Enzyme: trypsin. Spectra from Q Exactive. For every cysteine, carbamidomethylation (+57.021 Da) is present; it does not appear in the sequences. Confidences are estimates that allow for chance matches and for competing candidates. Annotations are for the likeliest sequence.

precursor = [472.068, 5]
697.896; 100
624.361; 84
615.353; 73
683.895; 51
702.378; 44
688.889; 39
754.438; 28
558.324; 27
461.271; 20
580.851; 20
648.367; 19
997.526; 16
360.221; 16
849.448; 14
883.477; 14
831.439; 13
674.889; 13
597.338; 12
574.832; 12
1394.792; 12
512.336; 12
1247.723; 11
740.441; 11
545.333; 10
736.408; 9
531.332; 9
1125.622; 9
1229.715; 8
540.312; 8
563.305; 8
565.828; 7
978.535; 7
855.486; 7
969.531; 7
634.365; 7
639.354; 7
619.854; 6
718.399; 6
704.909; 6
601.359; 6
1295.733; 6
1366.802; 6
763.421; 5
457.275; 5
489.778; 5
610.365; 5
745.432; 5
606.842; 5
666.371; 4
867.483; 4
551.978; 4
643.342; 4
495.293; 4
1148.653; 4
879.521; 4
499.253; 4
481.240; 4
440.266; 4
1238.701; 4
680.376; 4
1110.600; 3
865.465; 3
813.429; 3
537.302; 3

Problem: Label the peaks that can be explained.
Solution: y4 at 360.221, y5 at 461.271, y6 at 558.324, y7 at 615.353, y8 at 702.378, y9 at 849.448, b8 at 879.521, b8(2+) at 440.266, b10(2+) at 545.333, b11(2+) at 580.851, b12 at 1247.723, b12(2+) at 624.361, b13 at 1394.792, b13(2+) at 697.896, b14(2+) at 754.438, b19(3+) at 666.371, b21(3+) at 718.399, y6-18 at 540.312, y7-18 at 597.338, y9-18 at 831.439, y17-18(2+) at 865.465, b5-17 at 495.293, b12-18 at 1229.715, b13-18(2+) at 688.889, b14-18(2+) at 745.432, a13 at 1366.802

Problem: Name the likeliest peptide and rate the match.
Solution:
1. VGLKNPNRPIASFIFSGPTGVGK, 99%

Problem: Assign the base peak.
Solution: At m/z 697.896: b13(2+), corresponding to the first 13 residues (VGLKNPNRPIASF), charge 2+.